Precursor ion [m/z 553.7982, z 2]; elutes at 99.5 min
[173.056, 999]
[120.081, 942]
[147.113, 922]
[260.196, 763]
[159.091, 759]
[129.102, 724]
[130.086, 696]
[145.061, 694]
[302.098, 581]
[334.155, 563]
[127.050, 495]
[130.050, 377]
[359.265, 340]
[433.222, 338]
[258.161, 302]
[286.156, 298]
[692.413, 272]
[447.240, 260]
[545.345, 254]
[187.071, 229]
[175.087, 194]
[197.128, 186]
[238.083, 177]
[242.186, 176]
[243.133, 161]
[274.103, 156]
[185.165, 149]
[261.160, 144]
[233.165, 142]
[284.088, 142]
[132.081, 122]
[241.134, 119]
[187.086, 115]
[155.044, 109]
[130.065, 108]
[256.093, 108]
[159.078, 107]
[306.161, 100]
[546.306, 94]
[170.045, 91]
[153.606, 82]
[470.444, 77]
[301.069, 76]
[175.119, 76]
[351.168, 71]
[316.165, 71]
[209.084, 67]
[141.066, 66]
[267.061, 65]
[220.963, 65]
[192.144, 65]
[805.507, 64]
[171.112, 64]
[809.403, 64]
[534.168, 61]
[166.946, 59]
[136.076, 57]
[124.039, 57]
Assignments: 147.113 -> y1 +K | 260.196 -> y2 +I | 359.265 -> y3 +V | 545.345 -> y4 +W | 692.413 -> y5 +F | 173.056 -> b2 +DG | 302.098 -> b3 +E | 129.102 -> y1-H2O | 130.086 -> y1-NH3 | 242.186 -> y2-H2O | 155.044 -> b2-H2O | 284.088 -> b3-H2O | 145.061 -> a2 | 274.103 -> a3 | 159.078 -> int GE-CO | 187.071 -> int GE | 233.165 -> int LF-CO | 243.133 -> int EL | 258.161 -> int WV-CO | 261.160 -> int LF | 286.156 -> int WV | 306.161 -> int FW-CO | 334.155 -> int FW | 433.222 -> int FWV | 447.240 -> int LFW | 546.306 -> int LFWV | 120.081 -> immonium F | 159.091 -> immonium W
Likeliest peptide: DGELFWVIK
Posterior probability: 99%
Next best: none in contention
Chemical formula: C54H79N11O14 | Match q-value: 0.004 | Precursor neutral mass: 1105.582 Da | Residues whose order the peaks leave open: D1-G2

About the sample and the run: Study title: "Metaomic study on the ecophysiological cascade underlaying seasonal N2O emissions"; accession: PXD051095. Sample conditions: organism: wastewater treatment plant microbial community; extract: total protein, tryptic peptides. The sample was digested using trypsin. Instrument used: Q Exactive Plus. Fragmentation used: HCD.